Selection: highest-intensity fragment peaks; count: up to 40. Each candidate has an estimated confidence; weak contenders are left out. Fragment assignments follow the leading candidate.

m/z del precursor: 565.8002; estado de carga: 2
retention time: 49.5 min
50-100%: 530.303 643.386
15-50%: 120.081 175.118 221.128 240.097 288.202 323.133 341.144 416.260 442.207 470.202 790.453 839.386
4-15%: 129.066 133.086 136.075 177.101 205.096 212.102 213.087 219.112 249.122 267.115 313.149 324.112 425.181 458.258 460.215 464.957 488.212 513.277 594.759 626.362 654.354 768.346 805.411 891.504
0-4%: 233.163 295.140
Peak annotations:
* 175.12 = y1 +R
* 288.20 = y2 +L
* 416.26 = y3 +Q
* 530.30 = y4 +N
* 643.39 = y5 +L
* 790.45 = y6 +F
* 891.50 = y7 +T
* 240.10 = b2 +[-17.0265]-QQ
* 341.14 = b3 +T
* 488.21 = b4 +F
* 513.28 = y4-NH3
* 626.36 = y5-NH3
* 323.13 = b3-H2O
* 470.20 = b4-H2O
* 212.10 = a2
* 313.15 = a3
* 460.22 = a4
* 221.13 = internal TF-CO
* 249.12 = internal TF
* 120.08 = immonium F
Peptide call: [-17.0265]-QQTFLNQLR
Posterior probability: 99%
Formula: C50H79N15O15
Theoretical neutral mass: 1129.5880 Da
Mass error: -1.9 ppm
Backbone bonds with an ion: 7 of 8
Source protein: Ubiquitin carboxyl-terminal hydrolase 25 (USP25, Q9UHP3)
Position in protein: 17-25
Protein's organism: Homo sapiens
Residues whose order the peaks leave open: Q1-Q2

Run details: Derived from Homo sapiens. Fragmentation method: HCD.